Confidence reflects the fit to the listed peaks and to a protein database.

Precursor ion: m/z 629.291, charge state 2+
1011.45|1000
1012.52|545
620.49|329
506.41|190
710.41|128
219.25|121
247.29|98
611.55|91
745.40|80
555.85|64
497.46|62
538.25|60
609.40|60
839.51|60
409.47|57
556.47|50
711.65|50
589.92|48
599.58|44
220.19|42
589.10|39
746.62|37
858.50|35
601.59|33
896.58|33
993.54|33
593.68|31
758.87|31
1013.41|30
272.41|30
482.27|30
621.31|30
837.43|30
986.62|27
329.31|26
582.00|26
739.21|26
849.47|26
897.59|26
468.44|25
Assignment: FVN(+0.98)GETAEYAR
Reliability: 98%
PTMs: deamidation on N3 | Formula: C55H80N14O20 | Calculated monoisotopic mass: 1256.5673 Da | Share of listed intensity explained: 58% | Bonds covered: 8 of 10 | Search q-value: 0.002 | Precursor neutral mass: 1256.567 Da | Order not fixed by the main ion series: Y9-R11
Identified fragments:
ion	m/z
y4	538.25
y5	609.40
y6	710.41
y7	839.51
y8	896.58
y9	1011.45
y9^2	506.41
y10^2	555.85
b2	247.29
b8	849.47
y9-H2O	993.54
a2	219.25
parent-H2O^2	620.49

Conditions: Organisms in this study: Bathymodiolus thermophilus and Bathymodiolus azoricus. Recorded for this sample: material: gill tissue. The peptides result from digestion with trypsin. The fragment scans are low resolution (about ±0.5 m/z).